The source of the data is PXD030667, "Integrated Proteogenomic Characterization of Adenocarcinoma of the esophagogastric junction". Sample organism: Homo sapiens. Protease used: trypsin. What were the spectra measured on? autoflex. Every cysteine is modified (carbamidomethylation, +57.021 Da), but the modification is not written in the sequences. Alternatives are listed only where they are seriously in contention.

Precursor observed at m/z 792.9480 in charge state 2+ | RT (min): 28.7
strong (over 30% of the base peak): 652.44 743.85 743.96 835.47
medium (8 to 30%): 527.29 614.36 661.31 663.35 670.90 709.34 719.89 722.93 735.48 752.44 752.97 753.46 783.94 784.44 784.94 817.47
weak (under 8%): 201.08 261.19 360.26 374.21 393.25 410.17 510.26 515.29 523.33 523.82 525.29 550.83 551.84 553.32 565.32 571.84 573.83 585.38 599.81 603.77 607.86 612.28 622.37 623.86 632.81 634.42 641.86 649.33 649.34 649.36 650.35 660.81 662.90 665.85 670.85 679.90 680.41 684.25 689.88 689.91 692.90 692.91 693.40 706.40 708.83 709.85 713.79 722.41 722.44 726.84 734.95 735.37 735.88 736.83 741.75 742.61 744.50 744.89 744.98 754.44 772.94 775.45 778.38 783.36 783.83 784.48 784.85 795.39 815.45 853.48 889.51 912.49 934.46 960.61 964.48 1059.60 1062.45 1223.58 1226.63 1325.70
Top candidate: AEAVRPKT[Phospho]PPVVIK (confidence 99%)
Chemical formula: C69H122N19O21P | Calculated monoisotopic mass: 1583.8800 Da | Precursor error: +0.9 ppm | Cleavages seen: 8 of 13 | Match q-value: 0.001 | Protein: Synapse-associated protein 1 (SYAP1, Q96A49) | Protein's organism: Homo sapiens | Precursor neutral mass: 1583.881 Da
What each peak is:
201.08	b(2)+
393.25	internal PPVV
510.26	b(5)-NH3+
515.29	b(10)-H3PO4++
527.29	b(5)+
607.86	y(10)++
614.36	b(12)-H3PO4++
652.44	y(6)+
663.35	b(12)++
670.90	b(13)-H3PO4++
692.91	y(12)++
719.89	b(13)++
735.48	y(7)-H3PO4+
743.96	p-H3PO4++
752.44	b(7)+
783.94	p-H2O++
784.44	p-NH3++
815.45	y(7)-H2O+
835.47	b(8)-H3PO4+
960.61	y(9)-H3PO4+
1226.63	b(11)+
1325.70	b(12)+